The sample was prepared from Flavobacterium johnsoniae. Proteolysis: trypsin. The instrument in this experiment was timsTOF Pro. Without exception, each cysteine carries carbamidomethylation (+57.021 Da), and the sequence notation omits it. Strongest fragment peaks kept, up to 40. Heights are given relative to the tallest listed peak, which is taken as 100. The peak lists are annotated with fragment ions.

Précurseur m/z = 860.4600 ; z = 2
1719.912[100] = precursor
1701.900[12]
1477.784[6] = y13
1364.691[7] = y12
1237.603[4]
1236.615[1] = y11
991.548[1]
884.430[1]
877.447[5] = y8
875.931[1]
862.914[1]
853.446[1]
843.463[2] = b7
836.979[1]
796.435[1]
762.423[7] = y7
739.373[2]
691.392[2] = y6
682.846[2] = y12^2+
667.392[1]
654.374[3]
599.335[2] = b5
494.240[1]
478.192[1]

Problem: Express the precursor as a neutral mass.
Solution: 1718.905 Da. Working: subtract the proton mass 1.00728 from the m/z, then multiply by 2.

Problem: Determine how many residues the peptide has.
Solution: Residues: 15.

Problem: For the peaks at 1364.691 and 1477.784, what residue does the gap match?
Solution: Here the gap is 113.093, a match for leucine or isoleucine (L/I) with its residue mass of 113.084.

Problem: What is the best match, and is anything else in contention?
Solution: EIIKDMIDAGVNVFR
Match probability: 99%
Runners-up: nothing close

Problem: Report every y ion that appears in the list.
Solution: y6, y7, y8, y11, y12 and y13.